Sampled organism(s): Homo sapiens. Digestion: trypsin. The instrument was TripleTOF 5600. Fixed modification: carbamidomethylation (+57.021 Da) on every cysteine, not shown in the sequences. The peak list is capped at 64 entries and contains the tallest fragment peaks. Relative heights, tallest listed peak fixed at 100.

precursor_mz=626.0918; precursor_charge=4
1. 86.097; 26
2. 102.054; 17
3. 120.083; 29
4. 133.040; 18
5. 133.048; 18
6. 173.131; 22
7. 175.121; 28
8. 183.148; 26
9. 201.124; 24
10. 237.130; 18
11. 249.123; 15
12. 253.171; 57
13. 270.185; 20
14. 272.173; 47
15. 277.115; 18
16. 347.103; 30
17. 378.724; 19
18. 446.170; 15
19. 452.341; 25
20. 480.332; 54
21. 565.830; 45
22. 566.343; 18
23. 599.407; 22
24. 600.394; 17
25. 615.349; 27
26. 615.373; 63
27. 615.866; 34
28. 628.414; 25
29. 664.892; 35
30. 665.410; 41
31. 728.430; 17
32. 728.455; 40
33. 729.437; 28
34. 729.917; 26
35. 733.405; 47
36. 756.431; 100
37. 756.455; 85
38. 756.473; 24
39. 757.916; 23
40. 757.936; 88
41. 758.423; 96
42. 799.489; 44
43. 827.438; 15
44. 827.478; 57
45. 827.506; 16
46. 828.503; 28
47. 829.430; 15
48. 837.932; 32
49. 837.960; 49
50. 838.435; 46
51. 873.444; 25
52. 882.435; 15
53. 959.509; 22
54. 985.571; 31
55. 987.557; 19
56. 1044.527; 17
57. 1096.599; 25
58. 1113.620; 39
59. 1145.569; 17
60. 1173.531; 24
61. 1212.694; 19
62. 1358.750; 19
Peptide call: LRPLFEACGEVVQIRPIFSNR, probability 0.99
Calculated mass: 2500.3373 Da
Backbone bonds with an ion: 10 of 20
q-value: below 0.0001
Protein match: Spliceosome associated factor 3, U4/U6 recycling protein (SART3, Q15020)
Protein positions: 722-742
Species: Homo sapiens
Stretches of unproven order: L1-L4, F5-E6, Q13-R15, P16-N20
Fragment ions:
imm. L/I 86.097
imm. E 102.054
imm. F 120.083
y(1)+ 175.121
b(2)-NH3+ 253.171
internal-CGE 347.103
b(6)++ 378.724
internal-CGEV 446.170
b(4)+ 480.332
y(9)++ 565.830
y(10)++ 615.349
y(11)++ 664.892
y(6)+ 733.405
b(6)+ 756.431
y(13)++ 757.916
b(7)+ 827.478
y(14)-NH3++ 829.430
y(14)++ 837.932
y(14)++ M+1 838.435
y(15)++ 873.444
y(8)-NH3+ 985.571
b(9)+ 1044.527
y(9)-NH3+ 1113.620
y(10)-NH3+ 1212.694